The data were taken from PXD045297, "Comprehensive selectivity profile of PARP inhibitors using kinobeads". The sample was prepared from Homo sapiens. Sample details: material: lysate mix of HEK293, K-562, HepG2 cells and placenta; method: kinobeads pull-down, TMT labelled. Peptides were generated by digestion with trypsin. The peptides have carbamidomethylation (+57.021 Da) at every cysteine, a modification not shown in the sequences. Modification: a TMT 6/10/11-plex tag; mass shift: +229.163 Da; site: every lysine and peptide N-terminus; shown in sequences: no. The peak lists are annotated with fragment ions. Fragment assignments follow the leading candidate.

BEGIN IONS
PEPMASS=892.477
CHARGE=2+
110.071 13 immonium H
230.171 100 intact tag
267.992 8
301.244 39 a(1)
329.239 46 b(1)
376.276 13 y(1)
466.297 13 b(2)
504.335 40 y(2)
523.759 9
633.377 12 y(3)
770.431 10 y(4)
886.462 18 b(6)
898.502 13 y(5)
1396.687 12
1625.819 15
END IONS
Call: VHTGFDQHEQK [99%]
Modifications: only the fixed ones; Formula: C73[13C]8H124N20[15N]2O23; Theoretical neutral mass: 1782.9419 Da; Intensity explained: 88%; Source protein: Serine/threonine-protein kinase PAK 4 (PAK4, O96013); Residues: 21-31; Species: Homo sapiens; Neutral mass: 1782.939 Da